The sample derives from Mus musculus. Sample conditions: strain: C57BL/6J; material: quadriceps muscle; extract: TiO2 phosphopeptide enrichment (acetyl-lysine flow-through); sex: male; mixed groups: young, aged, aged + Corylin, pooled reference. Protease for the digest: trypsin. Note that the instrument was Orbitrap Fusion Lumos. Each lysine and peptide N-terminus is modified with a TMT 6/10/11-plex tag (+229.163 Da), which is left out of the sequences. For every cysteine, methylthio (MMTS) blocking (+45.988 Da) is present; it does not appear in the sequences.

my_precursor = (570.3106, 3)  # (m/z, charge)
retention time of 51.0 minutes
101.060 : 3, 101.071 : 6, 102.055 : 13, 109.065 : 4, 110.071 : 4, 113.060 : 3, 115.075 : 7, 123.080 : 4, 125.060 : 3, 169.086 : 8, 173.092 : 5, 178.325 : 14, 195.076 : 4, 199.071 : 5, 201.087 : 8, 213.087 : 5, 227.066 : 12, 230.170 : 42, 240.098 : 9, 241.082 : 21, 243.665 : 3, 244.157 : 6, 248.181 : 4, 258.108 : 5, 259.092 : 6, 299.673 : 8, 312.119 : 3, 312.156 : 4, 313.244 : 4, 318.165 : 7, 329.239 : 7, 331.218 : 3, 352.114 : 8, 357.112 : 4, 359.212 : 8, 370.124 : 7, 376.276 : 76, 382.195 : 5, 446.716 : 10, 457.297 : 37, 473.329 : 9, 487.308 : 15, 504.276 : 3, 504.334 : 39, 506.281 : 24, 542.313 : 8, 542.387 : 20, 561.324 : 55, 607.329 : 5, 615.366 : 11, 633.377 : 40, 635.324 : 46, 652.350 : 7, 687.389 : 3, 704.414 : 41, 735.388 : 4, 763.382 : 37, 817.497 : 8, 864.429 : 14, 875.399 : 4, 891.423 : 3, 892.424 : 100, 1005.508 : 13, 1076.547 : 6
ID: EFEQELAEQK (almost certain, 99%)
Theoretical neutral mass: 1707.9085 Da | Precursor error: +0.9 ppm | Intensity explained: 65% | Species: Mus musculus
Interpreted peaks: 376.276 -> y1, 504.334 -> y2, 633.377 -> y3, 704.414 -> y4, 817.497 -> y5, 359.212 -> b1, 506.281 -> b2, 635.324 -> b3, 763.382 -> b4, 892.424 -> b5, 1005.508 -> b6, 1076.547 -> b7, 487.308 -> y2-NH3, 244.157 -> y2-NH3^2, 615.366 -> y3-H2O, 687.389 -> y4-NH3, 875.399 -> b5-NH3, 331.218 -> a1, 607.329 -> a3, 735.388 -> a4, 864.429 -> a5, 173.092 -> internal-AE-CO, 201.087 -> internal-AE, 240.098 -> internal-EQ-H2O, 258.108 -> internal-EQ, 101.071 -> imm(Q), 102.055 -> imm(E), 230.170 -> intact tag